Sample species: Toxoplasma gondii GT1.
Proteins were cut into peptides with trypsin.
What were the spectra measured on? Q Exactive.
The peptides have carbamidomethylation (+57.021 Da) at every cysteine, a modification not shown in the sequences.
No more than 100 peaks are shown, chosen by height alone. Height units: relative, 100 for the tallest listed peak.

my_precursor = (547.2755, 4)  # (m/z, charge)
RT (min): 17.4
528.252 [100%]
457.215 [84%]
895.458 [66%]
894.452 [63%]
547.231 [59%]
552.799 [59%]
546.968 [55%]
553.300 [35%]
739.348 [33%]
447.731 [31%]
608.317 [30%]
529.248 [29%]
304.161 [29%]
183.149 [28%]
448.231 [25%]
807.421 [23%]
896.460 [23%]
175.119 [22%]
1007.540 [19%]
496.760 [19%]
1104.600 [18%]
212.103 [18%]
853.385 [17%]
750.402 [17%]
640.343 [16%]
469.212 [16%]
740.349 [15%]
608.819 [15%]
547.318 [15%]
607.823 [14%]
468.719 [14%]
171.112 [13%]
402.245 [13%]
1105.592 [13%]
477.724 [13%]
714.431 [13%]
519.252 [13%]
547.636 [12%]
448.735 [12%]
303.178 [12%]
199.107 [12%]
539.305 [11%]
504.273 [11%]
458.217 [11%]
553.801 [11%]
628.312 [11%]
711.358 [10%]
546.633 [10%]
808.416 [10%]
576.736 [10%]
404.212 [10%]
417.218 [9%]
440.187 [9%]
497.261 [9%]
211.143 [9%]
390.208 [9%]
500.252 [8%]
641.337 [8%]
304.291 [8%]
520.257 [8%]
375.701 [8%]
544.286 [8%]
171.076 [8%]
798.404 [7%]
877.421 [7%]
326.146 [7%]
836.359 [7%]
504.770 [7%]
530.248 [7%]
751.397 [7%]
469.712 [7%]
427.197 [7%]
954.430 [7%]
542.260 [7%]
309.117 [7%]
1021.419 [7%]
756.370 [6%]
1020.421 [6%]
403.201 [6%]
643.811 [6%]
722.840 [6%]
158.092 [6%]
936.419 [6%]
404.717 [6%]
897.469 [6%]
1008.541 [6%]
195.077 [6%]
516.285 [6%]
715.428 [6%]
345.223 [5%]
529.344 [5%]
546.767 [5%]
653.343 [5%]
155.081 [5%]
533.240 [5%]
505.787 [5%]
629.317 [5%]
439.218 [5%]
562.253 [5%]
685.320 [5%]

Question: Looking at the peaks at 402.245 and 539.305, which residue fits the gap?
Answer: Peak-to-peak difference 137.060; matches histidine (H), residue mass 137.059.

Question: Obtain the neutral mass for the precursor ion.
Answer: Take the m/z, subtract 1.00728, multiply what remains by 4, and you get 2185.073 Da.

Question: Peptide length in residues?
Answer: Residues: 21.

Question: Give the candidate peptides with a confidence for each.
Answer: RAGGDAPNNTQPLSGPNHVQR (prob. 99%)

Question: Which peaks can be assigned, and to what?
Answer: 175.119 -> y1 | 303.178 -> y2 | 402.245 -> y3 | 539.305 -> y4 | 653.343 -> y5 | 750.402 -> y6 | 375.701 -> y6^2+ | 807.421 -> y7 | 404.212 -> y7^2+ | 894.452 -> y8 | 447.731 -> y8^2+ | 1007.540 -> y9 | 504.273 -> y9^2+ | 1104.600 -> y10 | 552.799 -> y10^2+ | 457.215 -> b5 | 528.252 -> b6 | 739.348 -> b8 | 853.385 -> b9 | 427.197 -> b9^2+ | 954.430 -> b10 | 477.724 -> b10^2+ | 158.092 -> y1-NH3 | 877.421 -> y8-NH3 | 439.218 -> y8-NH3^2+ | 544.286 -> y10-NH3^2+ | 607.823 -> y11-H2O^2+ | 608.317 -> y11-NH3^2+ | 440.187 -> b5-NH3 | 836.359 -> b9-NH3 | 936.419 -> b10-H2O | 468.719 -> b10-H2O^2+ | 469.212 -> b10-NH3^2+ | 533.240 -> b11-NH3^2+ | 711.358 -> a8 | 155.081 -> internal-GP | 183.149 -> internal-PL-CO | 211.143 -> internal-PL | 212.103 -> internal-PN | 326.146 -> internal-PNN | 448.231 -> internal-PNHV | 404.717 -> y7^2+ isotope | 458.217 -> b5 isotope | 469.712 -> b10-NH3^2+ isotope | 504.770 -> y9^2+ isotope | 553.300 -> y10^2+ isotope | 553.801 -> y10^2+ 2nd isotope | 608.819 -> y11-NH3^2+ isotope | 740.349 -> b8 isotope | 895.458 -> y8 isotope | 896.460 -> y8 2nd isotope | 897.469 -> y8 3rd isotope | 1008.541 -> y9 isotope

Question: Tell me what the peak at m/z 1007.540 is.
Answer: That peak, m/z 1007.540, is y9: the last 9 residues (LSGPNHVQR), charge 1+.

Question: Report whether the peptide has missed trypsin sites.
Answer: 1 missed, following R1.

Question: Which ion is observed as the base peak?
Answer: At m/z 528.252: b6, corresponding to the first 6 residues (RAGGDA), charge 1+.